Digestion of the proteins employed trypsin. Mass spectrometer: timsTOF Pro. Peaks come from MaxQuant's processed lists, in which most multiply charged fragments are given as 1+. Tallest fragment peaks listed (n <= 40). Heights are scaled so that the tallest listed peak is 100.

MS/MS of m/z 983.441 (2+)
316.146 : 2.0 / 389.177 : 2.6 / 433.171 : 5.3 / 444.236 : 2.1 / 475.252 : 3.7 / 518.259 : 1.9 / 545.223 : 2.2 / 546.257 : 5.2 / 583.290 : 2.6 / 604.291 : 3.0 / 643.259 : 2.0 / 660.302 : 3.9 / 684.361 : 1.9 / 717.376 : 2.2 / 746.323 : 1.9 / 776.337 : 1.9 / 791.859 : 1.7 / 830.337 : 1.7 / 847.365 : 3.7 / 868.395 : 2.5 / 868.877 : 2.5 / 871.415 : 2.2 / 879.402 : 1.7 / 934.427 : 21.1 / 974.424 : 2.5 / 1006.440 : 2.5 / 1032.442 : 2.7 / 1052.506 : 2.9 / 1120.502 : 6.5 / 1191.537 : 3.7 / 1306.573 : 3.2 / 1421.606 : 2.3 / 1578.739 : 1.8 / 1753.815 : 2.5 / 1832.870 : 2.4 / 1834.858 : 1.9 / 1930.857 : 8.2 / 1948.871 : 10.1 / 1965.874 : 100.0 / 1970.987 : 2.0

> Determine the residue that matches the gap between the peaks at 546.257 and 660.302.
Here the gap is 114.045, a match for asparagine (N) with its residue mass of 114.043.

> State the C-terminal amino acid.
Lysine (K)

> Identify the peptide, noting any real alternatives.
MVSDINN[Deamidated]AWGC[Carbamidomethyl]LEQAEK [very high]

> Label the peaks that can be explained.
* 316.146 = int SDI
* 433.171 = b4
* 475.252 = y4
* 518.259 = a5
* 546.257 = b5
* 604.291 = y5
* 660.302 = b6
* 717.376 = y6
* 868.395 = y15(2+)
* 934.427 = y8
* 974.424 = prec-H2O(2+)
* 1032.442 = b9
* 1120.502 = y9
* 1191.537 = y10
* 1306.573 = y11
* 1965.874 = prec

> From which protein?
Alpha-actinin-1 (Actn1, Q7TPR4), residues 360 to 376.